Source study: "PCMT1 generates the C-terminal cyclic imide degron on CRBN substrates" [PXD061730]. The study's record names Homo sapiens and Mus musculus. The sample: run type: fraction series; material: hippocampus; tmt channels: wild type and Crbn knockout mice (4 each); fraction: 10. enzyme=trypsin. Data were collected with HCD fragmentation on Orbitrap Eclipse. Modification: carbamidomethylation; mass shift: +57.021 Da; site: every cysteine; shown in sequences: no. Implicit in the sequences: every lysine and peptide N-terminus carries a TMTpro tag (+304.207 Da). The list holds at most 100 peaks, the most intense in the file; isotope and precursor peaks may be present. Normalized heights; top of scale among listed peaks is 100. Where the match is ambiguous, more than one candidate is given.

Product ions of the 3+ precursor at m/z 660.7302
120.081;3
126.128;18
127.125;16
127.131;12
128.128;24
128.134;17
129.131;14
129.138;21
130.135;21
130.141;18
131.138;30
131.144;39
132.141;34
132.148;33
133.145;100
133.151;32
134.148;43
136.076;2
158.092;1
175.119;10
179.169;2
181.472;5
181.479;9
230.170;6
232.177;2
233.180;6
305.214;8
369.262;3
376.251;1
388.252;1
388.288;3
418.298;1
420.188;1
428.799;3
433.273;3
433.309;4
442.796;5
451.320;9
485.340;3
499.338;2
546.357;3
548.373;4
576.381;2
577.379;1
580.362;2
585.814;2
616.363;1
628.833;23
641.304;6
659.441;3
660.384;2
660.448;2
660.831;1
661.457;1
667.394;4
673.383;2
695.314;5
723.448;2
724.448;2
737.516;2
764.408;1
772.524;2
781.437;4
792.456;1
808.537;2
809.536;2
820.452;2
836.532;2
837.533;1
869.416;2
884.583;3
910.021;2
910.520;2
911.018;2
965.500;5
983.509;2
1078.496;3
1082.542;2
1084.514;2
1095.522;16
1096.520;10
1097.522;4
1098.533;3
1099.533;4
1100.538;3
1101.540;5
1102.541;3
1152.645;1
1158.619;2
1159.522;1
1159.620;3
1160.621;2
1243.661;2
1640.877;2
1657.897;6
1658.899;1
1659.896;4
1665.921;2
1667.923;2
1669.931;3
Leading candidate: KFIW[+15.9949]NSEK
Confidence in the match: 90%
Modifications: oxidation on W4 | Elemental formula: C74[13C]21H149N15[15N]6O23 | Calculated mass: 1979.1662 Da | Precursor mass error: +1.3 ppm | Cleavages seen: 7 of 7 | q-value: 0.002 | Precursor neutral mass: 1979.169 Da | Order not shown by the fragments: none
Labelled peaks: 133.145 reporter | 134.148 reporter | 131.144 reporter | 132.141 reporter | 132.148 reporter | 133.151 reporter | 131.138 reporter | 128.128 reporter | 130.135 reporter | 129.138 reporter | 130.141 reporter | 126.128 reporter | 128.134 reporter | 127.125 reporter | 129.131 reporter | 127.131 reporter | 451.320 y1 | 305.214 tag ion | 442.796 b2^2 | 965.500 y5-18 | 433.309 y1-18 | 667.394 y3 | 781.437 y4 | 120.081 imm. F | 369.262 b1^2 | 884.583 b2 | 580.362 y2 | 737.516 b1 | 499.338 b3^2 | 1243.661 y7 | 983.509 y5 | 764.408 y4-17